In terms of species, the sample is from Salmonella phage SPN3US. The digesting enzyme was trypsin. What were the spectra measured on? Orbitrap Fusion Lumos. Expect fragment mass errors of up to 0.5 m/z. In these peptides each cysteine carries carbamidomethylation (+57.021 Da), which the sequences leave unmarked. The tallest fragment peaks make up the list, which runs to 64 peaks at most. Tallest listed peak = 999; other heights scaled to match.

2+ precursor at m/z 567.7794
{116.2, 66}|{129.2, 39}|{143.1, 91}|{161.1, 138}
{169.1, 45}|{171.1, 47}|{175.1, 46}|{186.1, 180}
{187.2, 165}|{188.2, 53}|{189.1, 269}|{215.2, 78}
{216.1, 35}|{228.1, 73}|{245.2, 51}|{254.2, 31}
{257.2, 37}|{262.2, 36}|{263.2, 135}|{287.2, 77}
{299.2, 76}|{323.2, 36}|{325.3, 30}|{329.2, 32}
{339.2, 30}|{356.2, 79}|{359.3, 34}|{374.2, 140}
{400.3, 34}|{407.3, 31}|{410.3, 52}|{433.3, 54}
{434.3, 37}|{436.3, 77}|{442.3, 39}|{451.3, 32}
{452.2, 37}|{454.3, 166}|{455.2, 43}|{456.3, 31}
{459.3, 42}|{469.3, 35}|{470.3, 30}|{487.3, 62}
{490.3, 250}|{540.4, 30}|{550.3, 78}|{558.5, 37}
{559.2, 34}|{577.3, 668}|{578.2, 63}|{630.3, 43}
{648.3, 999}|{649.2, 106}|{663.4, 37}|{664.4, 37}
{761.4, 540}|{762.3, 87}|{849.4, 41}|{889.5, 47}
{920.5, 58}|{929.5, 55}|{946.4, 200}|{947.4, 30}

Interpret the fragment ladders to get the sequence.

A neutral mass of 1133.544 Da follows from the precursor at m/z 567.7794 with charge 2+.

y ions, from the C-terminus, starting at water plus a proton (19.018):
y1 175.1: +156.1 = R
y2 262.2: +87.1 = S
y4 433.3: +171.1 = a gap (could be G + N, in either order)
y5 490.3: +57.0 = G
y6 577.3: +87.0 = S
y7 648.3: +71.0 = A
y8 761.4: +113.1 = L/I
y9 889.5: +128.1 = K/Q
y10 946.4: +56.9 = G
Step from the final y ion to the whole peptide (MH+): 188.2 = a gap (could be G + M, or S + T, in either order)

b series, N-terminal residue first, counted from a proton (1.007):
b2 189.1: +188.1 = a gap (could be G + M, or S + T, in either order)
b4 374.2: +185.1 = a gap (could be A + N, or G + K/Q, in either order)
b5 487.3: +113.1 = L/I

That gives <188.1>G(K/Q)LASG<171.1>SR; these steps do not settle the rest. Mass does not tell L from I, so L stands for either.

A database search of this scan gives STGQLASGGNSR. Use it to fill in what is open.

ST accounts for the 188.1 gap (calc. 188.080).
GN accounts for the 171.1 gap (calc. 171.064).
The peptide's calculated mass is 1133.543 Da.

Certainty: confident, 99%
Interpreted peaks: 175.1 y1, 262.2 y2, 433.3 y4, 490.3 y5, 577.3 y6, 648.3 y7, 761.4 y8, 889.5 y9, 946.4 y10, 189.1 b2, 374.2 b4, 487.3 b5, 245.2 y2-NH3, 359.3 y3-NH3, 630.3 y7-H2O, 929.5 y10-NH3, 171.1 b2-H2O, 228.1 b3-H2O, 356.2 b4-H2O, 469.3 b5-H2O, 161.1 a2, 459.3 a5, 578.2 y6 isotope, 649.2 y7 isotope, 762.3 y8 isotope, 947.4 y10 isotope